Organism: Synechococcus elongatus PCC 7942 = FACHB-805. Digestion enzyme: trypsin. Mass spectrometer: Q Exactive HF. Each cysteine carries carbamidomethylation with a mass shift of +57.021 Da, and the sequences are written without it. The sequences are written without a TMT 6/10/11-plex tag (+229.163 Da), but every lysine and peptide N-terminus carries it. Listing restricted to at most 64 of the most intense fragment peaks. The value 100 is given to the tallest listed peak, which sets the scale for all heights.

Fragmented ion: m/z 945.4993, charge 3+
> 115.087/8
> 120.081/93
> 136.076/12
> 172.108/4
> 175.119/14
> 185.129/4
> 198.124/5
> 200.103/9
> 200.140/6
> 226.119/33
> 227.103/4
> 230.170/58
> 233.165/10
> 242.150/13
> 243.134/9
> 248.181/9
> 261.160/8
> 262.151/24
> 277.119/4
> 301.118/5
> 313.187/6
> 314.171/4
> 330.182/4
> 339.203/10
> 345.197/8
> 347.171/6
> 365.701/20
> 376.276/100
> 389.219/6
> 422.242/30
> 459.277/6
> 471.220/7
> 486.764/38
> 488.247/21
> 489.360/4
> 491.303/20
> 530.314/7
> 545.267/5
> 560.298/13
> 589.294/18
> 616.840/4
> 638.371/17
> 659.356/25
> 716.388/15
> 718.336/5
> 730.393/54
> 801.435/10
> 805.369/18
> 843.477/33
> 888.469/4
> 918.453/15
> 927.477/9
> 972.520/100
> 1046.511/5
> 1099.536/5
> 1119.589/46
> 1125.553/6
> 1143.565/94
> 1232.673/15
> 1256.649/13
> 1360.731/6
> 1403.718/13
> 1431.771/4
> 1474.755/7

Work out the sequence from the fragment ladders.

Precursor: m/z 945.4993; charge: 3+; neutral mass: 2833.476 Da.

The y ladder begins at 19.018 (water plus a proton) and is read from the C-terminus:
y1 175.119: +156.101 = R
y2 262.151: +87.032 = S
y4 488.247: +226.096 = a mass that would fit E + P
y5 589.294: +101.047 = T
y6 718.336: +129.042 = E
y7 805.369: +87.033 = S
y8 918.453: +113.084 = L/I
y9 1046.511: +128.058 = Q
y10 1143.565: +97.054 = P
y11 1256.649: +113.084 = L/I
y12 1403.718: +147.069 = F
y13 1474.755: +71.037 = A
Whole peptide (MH+) minus the last y ion: 1359.73 = an unassigned stretch

In the b series, reading runs from the N-terminus and begins at a proton (1.007):
b2 459.277: +458.270 = a mass that would fit Q + T, after taking off the terminal +229.16
b3 530.314: +71.037 = A
b4 659.356: +129.042 = E
b5 730.393: +71.037 = A
b6 843.477: +113.084 = L/I
b7 972.520: +129.043 = E
b8 1119.589: +147.069 = F
b9 1232.673: +113.084 = L/I
b10 1360.731: +128.058 = Q
b11 1431.771: +71.040 = A

Combined: <458.270>AEALEFLQAFLPQLSET<226.096>SR. These steps give only the mass of each gap. L stands for leucine or isoleucine, which have the same mass.

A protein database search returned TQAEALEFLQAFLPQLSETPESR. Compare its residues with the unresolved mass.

The gap of 458.270 is [+229.1629]-TQ, calculated 458.269.
The gap of 226.096 is PE, calculated 226.095.
The peptide's calculated mass is 2833.470 Da.

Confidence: 99%
Explained peaks:
* 175.12 = y1
* 262.15 = y2
* 488.25 = y4
* 589.29 = y5
* 718.34 = y6
* 805.37 = y7
* 918.45 = y8
* 1046.51 = y9
* 1143.57 = y10
* 1256.65 = y11
* 1403.72 = y12
* 1474.76 = y13
* 459.28 = b2
* 530.31 = b3
* 659.36 = b4
* 730.39 = b5
* 843.48 = b6
* 972.52 = b7
* 1119.59 = b8
* 1232.67 = b9
* 1360.73 = b10
* 1431.77 = b11
* 471.22 = y4-NH3
* 1125.55 = y10-H2O
* 172.11 = int. QA-CO
* 185.13 = int. AL
* 198.12 = int. PQ-CO
* 200.10 = int. QA
* 226.12 = int. PQ
* 227.10 = int. PE
* 233.17 = int. FL-CO
* 242.15 = int. LQ
* 243.13 = int. LE
* 261.16 = int. FL
* 277.12 = int. EF
* 313.19 = int. LQA
* 314.17 = int. EAL
* 339.20 = int. LPQ
* 347.17 = int. QAF
* 389.22 = int. FLQ
* 120.08 = immonium F
* 230.17 = tag ion